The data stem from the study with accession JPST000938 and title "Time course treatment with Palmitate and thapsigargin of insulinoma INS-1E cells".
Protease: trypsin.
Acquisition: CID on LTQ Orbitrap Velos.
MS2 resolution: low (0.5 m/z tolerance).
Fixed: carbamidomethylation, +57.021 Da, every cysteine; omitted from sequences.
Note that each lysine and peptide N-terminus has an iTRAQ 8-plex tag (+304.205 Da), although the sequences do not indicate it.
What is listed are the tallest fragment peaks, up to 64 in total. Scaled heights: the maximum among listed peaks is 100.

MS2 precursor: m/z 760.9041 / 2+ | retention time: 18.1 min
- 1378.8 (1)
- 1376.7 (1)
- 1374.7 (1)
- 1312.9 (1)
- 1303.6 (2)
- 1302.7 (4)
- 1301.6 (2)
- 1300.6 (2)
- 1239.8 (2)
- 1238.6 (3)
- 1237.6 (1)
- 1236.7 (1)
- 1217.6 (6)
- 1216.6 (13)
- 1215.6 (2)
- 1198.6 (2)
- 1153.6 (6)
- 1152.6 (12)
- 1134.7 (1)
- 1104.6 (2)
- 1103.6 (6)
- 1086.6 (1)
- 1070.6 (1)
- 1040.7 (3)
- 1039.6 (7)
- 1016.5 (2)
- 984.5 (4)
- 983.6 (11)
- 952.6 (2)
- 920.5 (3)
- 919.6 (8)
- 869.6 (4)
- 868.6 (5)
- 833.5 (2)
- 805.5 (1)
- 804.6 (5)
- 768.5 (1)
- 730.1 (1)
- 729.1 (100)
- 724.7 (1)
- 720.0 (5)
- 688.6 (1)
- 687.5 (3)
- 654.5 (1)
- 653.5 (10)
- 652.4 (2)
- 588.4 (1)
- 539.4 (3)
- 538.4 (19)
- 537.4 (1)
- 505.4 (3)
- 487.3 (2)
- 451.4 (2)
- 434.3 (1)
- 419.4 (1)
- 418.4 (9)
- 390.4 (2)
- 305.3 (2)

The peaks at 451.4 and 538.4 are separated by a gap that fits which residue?
That is a gap of 87.0, so it matches serine (S) (residue mass 87.0).

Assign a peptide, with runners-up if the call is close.
LSM[+15.9949]TDDSK (confident)

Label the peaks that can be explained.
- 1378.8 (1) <unassigned>
- 1376.7 (1) <unassigned>
- 1374.7 (1) <unassigned>
- 1312.9 (1) <unassigned>
- 1303.6 (2) <unassigned>
- 1302.7 (4) <unassigned>
- 1301.6 (2) <unassigned>
- 1300.6 (2) <unassigned>
- 1239.8 (2) <unassigned>
- 1238.6 (3) <unassigned>
- 1237.6 (1) <unassigned>
- 1236.7 (1) <unassigned>
- 1217.6 (6) <unassigned>
- 1216.6 (13) <unassigned>
- 1215.6 (2) <unassigned>
- 1198.6 (2) <unassigned>
- 1153.6 (6) <unassigned>
- 1152.6 (12) <unassigned>
- 1134.7 (1) <unassigned>
- 1104.6 (2) <y7 13C>
- 1103.6 (6) <y7>
- 1086.6 (1) <unassigned>
- 1070.6 (1) <unassigned>
- 1040.7 (3) <unassigned>
- 1039.6 (7) <unassigned>
- 1016.5 (2) <unassigned>
- 984.5 (4) <b6 13C>
- 983.6 (11) <b6>
- 952.6 (2) <unassigned>
- 920.5 (3) <unassigned>
- 919.6 (8) <unassigned>
- 869.6 (4) <unassigned>
- 868.6 (5) <b5>
- 833.5 (2) <unassigned>
- 805.5 (1) <unassigned>
- 804.6 (5) <unassigned>
- 768.5 (1) <unassigned>
- 730.1 (1) <unassigned>
- 729.1 (100) <unassigned>
- 724.7 (1) <unassigned>
- 720.0 (5) <unassigned>
- 688.6 (1) <unassigned>
- 687.5 (3) <unassigned>
- 654.5 (1) <y3 13C>
- 653.5 (10) <y3>
- 652.4 (2) <unassigned>
- 588.4 (1) <unassigned>
- 539.4 (3) <y2 13C>
- 538.4 (19) <y2>
- 537.4 (1) <unassigned>
- 505.4 (3) <b2>
- 487.3 (2) <unassigned>
- 451.4 (2) <y1>
- 434.3 (1) <unassigned>
- 419.4 (1) <b1 13C>
- 418.4 (9) <b1>
- 390.4 (2) <unassigned>
- 305.3 (2) <unassigned>